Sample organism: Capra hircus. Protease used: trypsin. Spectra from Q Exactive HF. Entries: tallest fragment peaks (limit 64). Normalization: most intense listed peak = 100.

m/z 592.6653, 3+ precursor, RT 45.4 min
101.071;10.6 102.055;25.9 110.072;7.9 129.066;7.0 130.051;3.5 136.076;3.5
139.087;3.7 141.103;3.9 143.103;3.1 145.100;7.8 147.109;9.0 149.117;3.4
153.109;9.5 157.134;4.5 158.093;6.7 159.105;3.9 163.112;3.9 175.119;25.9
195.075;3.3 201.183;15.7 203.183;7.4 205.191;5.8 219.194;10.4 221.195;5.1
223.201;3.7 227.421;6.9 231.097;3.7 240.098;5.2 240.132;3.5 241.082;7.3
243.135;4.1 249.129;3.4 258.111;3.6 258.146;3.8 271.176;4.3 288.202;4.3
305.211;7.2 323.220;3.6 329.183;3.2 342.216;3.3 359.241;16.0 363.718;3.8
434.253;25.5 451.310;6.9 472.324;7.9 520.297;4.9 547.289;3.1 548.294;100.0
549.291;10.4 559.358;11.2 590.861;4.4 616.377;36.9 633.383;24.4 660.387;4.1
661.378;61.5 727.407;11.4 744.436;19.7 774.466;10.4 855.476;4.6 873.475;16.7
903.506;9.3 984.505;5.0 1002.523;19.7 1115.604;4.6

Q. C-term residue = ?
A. Arginine [R].

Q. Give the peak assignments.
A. {"y1 +R": 175.12, "y2 +L": 288.20, "y3 +A": 359.24, "y4 +I": 472.32, "y5 +S": 559.36, "y6 +G": 616.38, "y7 +Q": 744.44, "y8 +E": 873.48, "y9 +E": 1002.52, "y10 +L": 1115.60, "b1 +[iTRAQ8plex]-E": 434.25, "b2 +N": 548.29, "b3 +L": 661.38, "b4 +L": 774.47, "b5 +E": 903.51, "y1-17": 158.09, "y2-17": 271.18, "y3-17": 342.22, "y7-17": 727.41, "y7-18(2+)": 363.72, "y8-18": 855.48, "y9-18": 984.51, "a2": 520.30, "a3": 633.38, "internal GSI-18": 240.13, "internal LE": 243.14, "internal GSI": 258.15, "internal GSIA": 329.18, "immonium Q": 101.07, "immonium E": 102.06, "whole tag": 305.21}

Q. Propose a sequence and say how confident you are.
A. {"[iTRAQ8plex]-ENLLEEQGSIALR": "99%"}

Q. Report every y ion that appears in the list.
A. y1, y2, y3, y4, y5, y6, y7, y8, y9 and y10.